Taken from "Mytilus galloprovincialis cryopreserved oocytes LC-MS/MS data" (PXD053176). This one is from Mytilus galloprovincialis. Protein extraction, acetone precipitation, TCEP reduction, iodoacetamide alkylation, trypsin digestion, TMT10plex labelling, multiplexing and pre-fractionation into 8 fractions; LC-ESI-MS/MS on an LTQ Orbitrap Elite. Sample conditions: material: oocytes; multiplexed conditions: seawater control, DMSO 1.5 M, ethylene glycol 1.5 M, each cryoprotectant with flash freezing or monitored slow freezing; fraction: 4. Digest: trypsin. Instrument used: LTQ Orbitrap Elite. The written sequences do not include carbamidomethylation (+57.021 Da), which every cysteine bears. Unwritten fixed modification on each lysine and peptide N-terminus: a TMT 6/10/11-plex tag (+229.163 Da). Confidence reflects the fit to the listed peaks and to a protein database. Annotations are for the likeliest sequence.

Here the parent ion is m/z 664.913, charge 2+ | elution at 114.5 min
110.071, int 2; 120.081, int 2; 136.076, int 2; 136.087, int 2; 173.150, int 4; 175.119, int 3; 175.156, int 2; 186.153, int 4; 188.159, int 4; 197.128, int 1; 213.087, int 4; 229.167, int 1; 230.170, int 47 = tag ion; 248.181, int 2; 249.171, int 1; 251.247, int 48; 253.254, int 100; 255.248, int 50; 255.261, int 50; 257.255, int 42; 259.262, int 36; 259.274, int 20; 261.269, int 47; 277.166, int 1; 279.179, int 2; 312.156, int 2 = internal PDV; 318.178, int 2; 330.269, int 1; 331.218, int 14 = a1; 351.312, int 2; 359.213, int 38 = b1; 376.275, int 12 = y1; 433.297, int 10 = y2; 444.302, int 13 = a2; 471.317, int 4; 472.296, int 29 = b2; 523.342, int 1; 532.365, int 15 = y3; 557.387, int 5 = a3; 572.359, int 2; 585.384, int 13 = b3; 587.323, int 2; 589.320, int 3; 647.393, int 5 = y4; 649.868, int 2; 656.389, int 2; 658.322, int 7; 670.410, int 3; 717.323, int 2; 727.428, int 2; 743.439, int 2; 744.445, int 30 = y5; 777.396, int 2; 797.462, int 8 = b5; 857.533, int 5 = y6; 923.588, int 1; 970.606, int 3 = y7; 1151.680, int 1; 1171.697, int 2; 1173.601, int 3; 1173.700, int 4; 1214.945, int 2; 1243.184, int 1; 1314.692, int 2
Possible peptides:
#1 EILPDVGK (very high)
Cleavages seen: 7 of 7
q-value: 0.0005
Source protein: Poly(A)-specific ribonuclease PARN (MGAL_10B000266, A0A8B6DY83)
Location: 10-17
Organism: Mytilus galloprovincialis